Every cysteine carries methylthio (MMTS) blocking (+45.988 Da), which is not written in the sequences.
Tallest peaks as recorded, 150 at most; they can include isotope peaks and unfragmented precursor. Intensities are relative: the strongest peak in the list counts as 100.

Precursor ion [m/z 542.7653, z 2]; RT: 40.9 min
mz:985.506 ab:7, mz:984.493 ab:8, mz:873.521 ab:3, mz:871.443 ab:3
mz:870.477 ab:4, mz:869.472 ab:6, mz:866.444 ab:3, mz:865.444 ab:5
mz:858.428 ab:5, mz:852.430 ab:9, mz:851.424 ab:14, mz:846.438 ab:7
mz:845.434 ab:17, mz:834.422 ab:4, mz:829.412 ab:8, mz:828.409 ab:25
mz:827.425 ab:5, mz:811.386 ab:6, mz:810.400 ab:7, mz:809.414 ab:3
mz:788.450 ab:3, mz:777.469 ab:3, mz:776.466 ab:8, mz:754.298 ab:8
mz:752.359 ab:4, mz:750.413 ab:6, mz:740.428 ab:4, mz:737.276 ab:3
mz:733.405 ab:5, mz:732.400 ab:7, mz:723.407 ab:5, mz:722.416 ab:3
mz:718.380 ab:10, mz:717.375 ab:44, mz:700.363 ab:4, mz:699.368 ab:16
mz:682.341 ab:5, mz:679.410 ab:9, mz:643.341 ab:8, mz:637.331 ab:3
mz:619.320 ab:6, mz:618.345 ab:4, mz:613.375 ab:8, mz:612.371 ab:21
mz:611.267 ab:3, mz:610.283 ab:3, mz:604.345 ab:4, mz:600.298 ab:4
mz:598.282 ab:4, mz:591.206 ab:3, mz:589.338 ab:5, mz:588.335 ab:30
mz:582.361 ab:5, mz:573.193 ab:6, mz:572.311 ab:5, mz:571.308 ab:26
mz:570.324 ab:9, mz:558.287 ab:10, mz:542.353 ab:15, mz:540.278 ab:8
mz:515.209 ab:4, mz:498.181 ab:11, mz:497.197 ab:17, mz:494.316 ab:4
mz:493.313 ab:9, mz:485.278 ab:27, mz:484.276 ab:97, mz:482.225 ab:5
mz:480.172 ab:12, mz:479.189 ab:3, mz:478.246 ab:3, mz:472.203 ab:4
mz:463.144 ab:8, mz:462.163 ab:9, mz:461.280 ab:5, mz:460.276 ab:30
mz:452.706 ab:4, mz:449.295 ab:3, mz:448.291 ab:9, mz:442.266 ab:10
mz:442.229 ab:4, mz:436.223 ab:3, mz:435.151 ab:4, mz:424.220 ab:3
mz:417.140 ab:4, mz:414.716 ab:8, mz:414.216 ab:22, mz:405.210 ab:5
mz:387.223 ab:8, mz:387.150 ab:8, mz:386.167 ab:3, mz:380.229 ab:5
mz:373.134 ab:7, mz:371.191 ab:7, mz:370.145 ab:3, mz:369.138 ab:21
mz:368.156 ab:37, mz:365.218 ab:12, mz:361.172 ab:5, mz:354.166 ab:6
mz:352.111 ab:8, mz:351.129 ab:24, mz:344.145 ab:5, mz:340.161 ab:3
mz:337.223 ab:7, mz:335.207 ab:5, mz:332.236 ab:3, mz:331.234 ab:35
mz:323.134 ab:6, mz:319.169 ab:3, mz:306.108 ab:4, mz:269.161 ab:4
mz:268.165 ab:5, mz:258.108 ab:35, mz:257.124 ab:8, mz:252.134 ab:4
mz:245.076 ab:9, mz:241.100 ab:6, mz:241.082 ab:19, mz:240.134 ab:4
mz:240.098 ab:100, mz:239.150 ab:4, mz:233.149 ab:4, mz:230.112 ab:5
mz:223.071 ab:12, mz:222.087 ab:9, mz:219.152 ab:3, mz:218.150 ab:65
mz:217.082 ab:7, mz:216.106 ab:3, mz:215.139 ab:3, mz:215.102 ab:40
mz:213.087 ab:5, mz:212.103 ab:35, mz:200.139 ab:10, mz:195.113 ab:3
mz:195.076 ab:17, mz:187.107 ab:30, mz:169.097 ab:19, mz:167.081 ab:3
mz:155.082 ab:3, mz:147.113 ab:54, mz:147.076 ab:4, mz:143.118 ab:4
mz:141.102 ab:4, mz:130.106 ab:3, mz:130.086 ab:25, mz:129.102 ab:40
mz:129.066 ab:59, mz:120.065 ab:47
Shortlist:
* (pyro)-QQQEQELAK, firm
Modified residues: cyclisation to pyroglutamate on the N-terminus
Error: -3.3 ppm
Explained intensity: 51%
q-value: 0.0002
Protein match: PCI domain-containing protein (AXG93_4170s1120, A0A176VMY3)
Protein positions: 891-899
Residues the ladder does not order: Q1-Q2
Assigned peaks: b2 = 240.098; y2 = 218.150; y1 = 147.113; y6 = 717.375; y1-18 = 129.102; b3 = 368.156; a2 = 212.103; y3 = 331.234; internal QE = 258.108; y5 = 588.335; y4 = 460.276; y5-17 = 571.308; y1-17 = 130.086; y7-17 = 828.409; b3-17 = 351.129; y7-18^2 = 414.216; internal EQE-18 = 369.138; y7 = 845.434; b4 = 497.197; y6-18 = 699.368; b4-17 = 480.172; b2-17 = 223.071; y4-18 = 442.266; y2-18 = 200.139; y6 iso1 = 718.380; b2-18 = 222.087; y5-18 = 570.324; internal EQE = 387.150; y7-17 iso1 = 829.412; b6 = 754.298; y7-18^2 iso1 = 414.716; internal QQ = 257.124; y7 iso1 = 846.438; internal QEL = 371.191; b2 iso1 = 241.100; y5-17 iso1 = 572.311; y7-18 = 827.425; internal QE-28 = 230.112; y5 iso1 = 589.338; y4 iso1 = 461.280; internal QELA = 442.229; internal QEQE = 515.209; b6-17 = 737.276; b4-18 = 479.189; y8-18^2 = 478.246; y2 iso1 = 219.152; y1-18 iso1 = 130.106; a3 = 340.161; internal EQE-18 iso1 = 370.145; y3 iso1 = 332.236; internal QQE = 386.167

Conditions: Sample species: Marchantia polymorpha. Cleaved with trypsin. Mass spectrometer Orbitrap Exploris 480, fragmentation HCD.